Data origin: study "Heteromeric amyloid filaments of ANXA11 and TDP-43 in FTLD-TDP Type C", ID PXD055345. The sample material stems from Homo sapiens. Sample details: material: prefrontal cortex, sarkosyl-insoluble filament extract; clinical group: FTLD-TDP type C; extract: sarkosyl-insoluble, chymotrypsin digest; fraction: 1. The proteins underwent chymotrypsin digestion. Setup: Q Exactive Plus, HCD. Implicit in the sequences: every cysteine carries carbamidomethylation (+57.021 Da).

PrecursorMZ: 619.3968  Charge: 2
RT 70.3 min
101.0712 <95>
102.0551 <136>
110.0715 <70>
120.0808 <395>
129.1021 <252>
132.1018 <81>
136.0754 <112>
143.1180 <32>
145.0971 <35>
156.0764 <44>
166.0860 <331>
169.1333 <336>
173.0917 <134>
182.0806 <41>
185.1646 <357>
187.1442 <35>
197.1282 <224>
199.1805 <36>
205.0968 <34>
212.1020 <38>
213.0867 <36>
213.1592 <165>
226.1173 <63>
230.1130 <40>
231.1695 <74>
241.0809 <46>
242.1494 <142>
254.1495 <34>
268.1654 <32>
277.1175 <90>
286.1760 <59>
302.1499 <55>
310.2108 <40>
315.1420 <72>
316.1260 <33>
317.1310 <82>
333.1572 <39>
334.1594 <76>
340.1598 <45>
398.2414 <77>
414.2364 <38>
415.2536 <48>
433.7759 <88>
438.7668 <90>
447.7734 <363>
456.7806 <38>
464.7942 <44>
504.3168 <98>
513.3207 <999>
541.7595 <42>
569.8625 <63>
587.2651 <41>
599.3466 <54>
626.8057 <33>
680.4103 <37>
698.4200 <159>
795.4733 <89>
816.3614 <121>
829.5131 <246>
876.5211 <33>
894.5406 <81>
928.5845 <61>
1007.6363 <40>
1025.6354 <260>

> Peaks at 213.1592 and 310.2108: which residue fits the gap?
The difference is 97.0516, which corresponds to proline (P), residue mass 97.0528.

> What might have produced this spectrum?
VLPVGGIKDKVL
Confidence in the match: confident, 99%

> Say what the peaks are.
132.10,y1
231.17,y2
829.51,y8
928.58,y9
464.79,y9^2
1025.64,y10
513.32,y10^2
569.86,y11^2
213.16,b2
310.21,b3
504.32,b10^2
185.16,a2
254.15,internal PVG
414.24,internal GIKD

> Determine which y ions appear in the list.
y1, y2, y8, y9, y10 and y11.

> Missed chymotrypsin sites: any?
None were missed.

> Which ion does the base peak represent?
The ion at m/z 513.3207 is y10^2, corresponding to the last 10 residues (PVGGIKDKVL), charge 2+.

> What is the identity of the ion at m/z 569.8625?
m/z 569.8625 represents y11^2, namely the last 11 residues (LPVGGIKDKVL), charge 2+.